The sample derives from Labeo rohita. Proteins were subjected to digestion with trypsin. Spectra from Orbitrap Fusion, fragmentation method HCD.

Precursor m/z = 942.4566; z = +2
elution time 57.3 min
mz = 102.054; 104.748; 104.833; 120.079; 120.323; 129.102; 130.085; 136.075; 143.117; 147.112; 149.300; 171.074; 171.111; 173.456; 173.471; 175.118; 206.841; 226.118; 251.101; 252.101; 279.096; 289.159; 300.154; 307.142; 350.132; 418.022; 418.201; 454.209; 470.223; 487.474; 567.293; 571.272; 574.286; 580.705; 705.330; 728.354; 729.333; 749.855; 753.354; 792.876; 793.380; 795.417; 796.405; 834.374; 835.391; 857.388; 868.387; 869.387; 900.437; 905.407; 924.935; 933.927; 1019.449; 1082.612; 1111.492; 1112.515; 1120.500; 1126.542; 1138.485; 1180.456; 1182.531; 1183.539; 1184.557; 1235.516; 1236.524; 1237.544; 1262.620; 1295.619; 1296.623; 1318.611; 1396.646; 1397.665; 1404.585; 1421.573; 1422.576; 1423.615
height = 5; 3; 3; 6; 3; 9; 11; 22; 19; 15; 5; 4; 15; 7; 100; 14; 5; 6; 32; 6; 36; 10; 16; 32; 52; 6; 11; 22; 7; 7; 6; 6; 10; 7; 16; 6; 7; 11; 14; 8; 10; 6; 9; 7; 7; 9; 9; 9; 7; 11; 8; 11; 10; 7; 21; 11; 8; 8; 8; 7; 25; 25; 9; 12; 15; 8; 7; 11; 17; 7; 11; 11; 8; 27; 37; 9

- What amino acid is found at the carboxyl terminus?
  Lysine (K)

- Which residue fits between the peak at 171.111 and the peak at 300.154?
  Peak-to-peak difference 129.043; matches glutamate (E), residue mass 129.043.

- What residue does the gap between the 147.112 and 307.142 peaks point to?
  The spacing comes out at 160.030. That corresponds to cysteine (C) with carbamidomethylation, residue mass 160.031.

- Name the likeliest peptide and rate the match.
  * GLESTTLADKDGEIFC(+57.02)K	0.99

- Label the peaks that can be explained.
  147.112 (y1); 307.142 (y2); 454.209 (y3); 567.293 (y4); 753.354 (y6); 868.387 (y7); 1111.492 (y9); 1182.531 (y10); 1295.619 (y11); 1396.646 (y12); 792.876 (y14++); 857.388 (y15++); 171.111 (b2); 300.154 (b3); 869.387 (b16++); 129.102 (y1-H2O); 130.085 (y1-NH3); 905.407 (y16-NH3++); 470.223 (b5-H2O); 571.272 (b6-H2O); 143.117 (a2); 933.927 (prec-NH3++); 102.054 (immonium E); 120.079 (immonium F); 793.380 (y14++ M+1); 1183.539 (y10 M+1); 1296.623 (y11 M+1)

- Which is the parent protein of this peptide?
  Cysteine and glycine-rich protein 1 (H4Q32_016027, A0ABQ8LGZ6), residues 151 to 167.

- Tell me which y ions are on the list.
  y1, y2, y3, y4, y6, y7, y9, y10, y11, y12, y14 and y15.